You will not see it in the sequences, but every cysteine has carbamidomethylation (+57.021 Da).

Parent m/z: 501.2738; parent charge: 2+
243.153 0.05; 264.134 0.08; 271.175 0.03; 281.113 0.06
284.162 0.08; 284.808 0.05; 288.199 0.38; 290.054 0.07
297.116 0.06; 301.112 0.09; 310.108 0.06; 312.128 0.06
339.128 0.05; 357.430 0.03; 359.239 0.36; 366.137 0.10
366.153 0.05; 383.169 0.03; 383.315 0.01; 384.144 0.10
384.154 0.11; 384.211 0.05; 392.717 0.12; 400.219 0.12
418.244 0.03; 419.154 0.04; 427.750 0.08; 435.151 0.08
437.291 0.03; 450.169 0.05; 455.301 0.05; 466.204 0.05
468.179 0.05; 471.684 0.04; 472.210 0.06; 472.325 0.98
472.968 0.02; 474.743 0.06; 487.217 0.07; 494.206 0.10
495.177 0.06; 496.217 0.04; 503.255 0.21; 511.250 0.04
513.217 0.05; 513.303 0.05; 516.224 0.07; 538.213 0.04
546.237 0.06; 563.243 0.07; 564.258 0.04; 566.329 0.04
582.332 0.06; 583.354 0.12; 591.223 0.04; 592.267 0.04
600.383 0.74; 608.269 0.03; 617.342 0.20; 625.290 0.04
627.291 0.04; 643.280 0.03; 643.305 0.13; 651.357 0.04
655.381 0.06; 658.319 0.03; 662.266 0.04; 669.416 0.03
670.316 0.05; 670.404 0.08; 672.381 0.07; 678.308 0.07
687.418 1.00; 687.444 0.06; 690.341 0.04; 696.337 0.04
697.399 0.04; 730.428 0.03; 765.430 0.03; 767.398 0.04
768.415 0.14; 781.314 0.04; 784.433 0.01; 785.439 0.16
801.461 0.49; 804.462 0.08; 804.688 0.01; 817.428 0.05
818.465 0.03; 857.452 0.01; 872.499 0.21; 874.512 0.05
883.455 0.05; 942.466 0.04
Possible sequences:
#1 EANSQLAIR [99%]
Mods: none; Matched intensity: 54%; Backbone bonds with an ion: 7 of 8; Neutral mass: 1000.533 Da
Peak identities:
m/z 271.175: y2-NH3
m/z 288.199: y2
m/z 297.116: b3-H2O
m/z 359.239: y3
m/z 384.154: b4-H2O
m/z 392.717: y7-NH3 2+
m/z 400.219: int(SQLA)
m/z 427.750: y8-H2O 2+
m/z 455.301: y4-NH3
m/z 472.325: y4
m/z 583.354: y5-NH3
m/z 600.383: y5
m/z 625.290: b6-H2O
m/z 643.305: b6
m/z 669.416: y6-H2O
m/z 687.418: y6
m/z 696.337: b7-H2O
m/z 784.433: y7-NH3
m/z 801.461: y7
m/z 872.499: y8

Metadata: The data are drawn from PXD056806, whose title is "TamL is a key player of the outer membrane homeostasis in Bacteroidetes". Taxon: Flavobacterium johnsoniae. The enzyme used for digestion was trypsin. Instrument | timsTOF Pro.